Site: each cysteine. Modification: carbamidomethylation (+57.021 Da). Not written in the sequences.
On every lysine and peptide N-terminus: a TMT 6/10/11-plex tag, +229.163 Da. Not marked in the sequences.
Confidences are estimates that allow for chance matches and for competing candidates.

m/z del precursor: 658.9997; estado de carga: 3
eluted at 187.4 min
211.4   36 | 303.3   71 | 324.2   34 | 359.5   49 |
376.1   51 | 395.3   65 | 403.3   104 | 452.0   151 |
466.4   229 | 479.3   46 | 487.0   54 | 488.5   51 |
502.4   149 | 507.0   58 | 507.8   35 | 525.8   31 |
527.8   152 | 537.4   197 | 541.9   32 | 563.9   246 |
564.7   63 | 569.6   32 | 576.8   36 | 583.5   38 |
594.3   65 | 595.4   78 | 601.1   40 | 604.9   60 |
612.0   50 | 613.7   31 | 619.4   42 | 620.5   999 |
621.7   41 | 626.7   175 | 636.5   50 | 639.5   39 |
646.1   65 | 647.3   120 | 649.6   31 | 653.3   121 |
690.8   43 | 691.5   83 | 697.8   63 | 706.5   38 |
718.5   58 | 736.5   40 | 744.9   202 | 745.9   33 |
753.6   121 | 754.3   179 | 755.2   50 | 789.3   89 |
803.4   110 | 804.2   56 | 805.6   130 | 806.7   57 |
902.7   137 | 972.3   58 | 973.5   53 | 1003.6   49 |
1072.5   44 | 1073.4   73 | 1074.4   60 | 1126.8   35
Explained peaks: 303.3 (y2), 403.3 (y6++), 452.0 (b6++), 466.4 (y3), 487.0 (y7++), 488.5 (y8-H3PO4++), 502.4 (b7++), 595.4 (y4), 620.5 (y10-H2O++), 626.7 (parent-H3PO4+++), 653.3 (parent-H2O+++), 706.5 (b11-H3PO4++), 718.5 (b4), 789.3 (b5), 805.6 (y6), 806.7 (y6 isotope), 902.7 (b6), 1003.6 (b7)
Suggested sequence: NFLNALTS(+79.97)PIEYQR
Confidence in the match: 99%
Alternatives: none close
Elemental formula: C83[13C]4H137N21[15N]O28P
Mass error: -2.1 ppm
Explained intensity: 47%
Protein match: Triple functional domain protein (Trio, Q0KL02)

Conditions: The sample was prepared from Mus musculus. Recorded for this sample: material: striatum; treatment: L-DOPA; extract: phosphopeptide enrichment (Fe-NTA). Protein digestion was performed with trypsin. Recorded with CID fragmentation (instrument: Orbitrap Fusion). Fragments were measured at unit resolution, so match them within 0.5 m/z.